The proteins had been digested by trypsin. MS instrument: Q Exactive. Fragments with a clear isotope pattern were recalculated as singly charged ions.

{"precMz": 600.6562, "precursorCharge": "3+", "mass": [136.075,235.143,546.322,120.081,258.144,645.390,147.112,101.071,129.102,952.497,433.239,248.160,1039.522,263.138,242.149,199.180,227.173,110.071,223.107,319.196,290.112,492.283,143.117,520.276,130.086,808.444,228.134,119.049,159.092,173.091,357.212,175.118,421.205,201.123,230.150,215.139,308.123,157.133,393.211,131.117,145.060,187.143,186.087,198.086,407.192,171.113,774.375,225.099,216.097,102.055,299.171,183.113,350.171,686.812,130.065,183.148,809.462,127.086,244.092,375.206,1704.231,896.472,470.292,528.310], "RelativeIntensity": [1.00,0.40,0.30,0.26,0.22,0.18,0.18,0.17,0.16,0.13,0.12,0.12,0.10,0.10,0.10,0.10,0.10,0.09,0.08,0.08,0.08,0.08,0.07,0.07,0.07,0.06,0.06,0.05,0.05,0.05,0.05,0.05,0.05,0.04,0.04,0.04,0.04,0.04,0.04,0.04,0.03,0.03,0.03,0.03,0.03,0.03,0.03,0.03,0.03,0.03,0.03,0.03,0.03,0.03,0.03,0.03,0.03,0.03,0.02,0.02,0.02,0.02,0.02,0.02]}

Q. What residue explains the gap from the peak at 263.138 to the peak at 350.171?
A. The gap equals 87.033 and corresponds to serine (S), which has a residue mass of 87.032.

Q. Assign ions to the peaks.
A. 147.112 (y1), 248.160 (y2), 319.196 (y3), 433.239 (y4), 546.322 (y5), 645.390 (y6), 263.138 (b2), 350.171 (b3), 407.192 (b4), 520.276 (b5), 129.102 (y1-18), 130.086 (y1-17), 230.150 (y2-18), 528.310 (y5-18), 235.143 (a2), 492.283 (a5), 143.117 (internal GI-28), 145.060 (internal SG), 171.113 (internal GI), 173.091 (internal AT), 186.087 (internal NA), 198.086 (internal QS-18), 199.180 (internal IL-28), 216.097 (internal QS), 227.173 (internal IL), 228.134 (internal LN), 242.149 (internal LQ), 258.144 (internal SGI), 290.112 (internal YSG-18), 299.171 (internal LNA), 308.123 (internal YSG), 421.205 (internal YSGI), 101.071 (Q immonium), 136.075 (Y immonium)

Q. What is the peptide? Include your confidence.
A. VYSGILQSGSYVLNATK
How sure: secure

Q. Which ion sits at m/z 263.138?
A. The ion b2 accounts for m/z 263.138: the first 2 residues (VY), charge 1+.

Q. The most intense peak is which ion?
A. It is Y immonium at m/z 136.075: the immonium ion of tyrosine.

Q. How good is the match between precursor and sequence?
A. Calculated m/z 600.6561 implies an error of +0.1 ppm.

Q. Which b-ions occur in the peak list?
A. b2, b3, b4 and b5.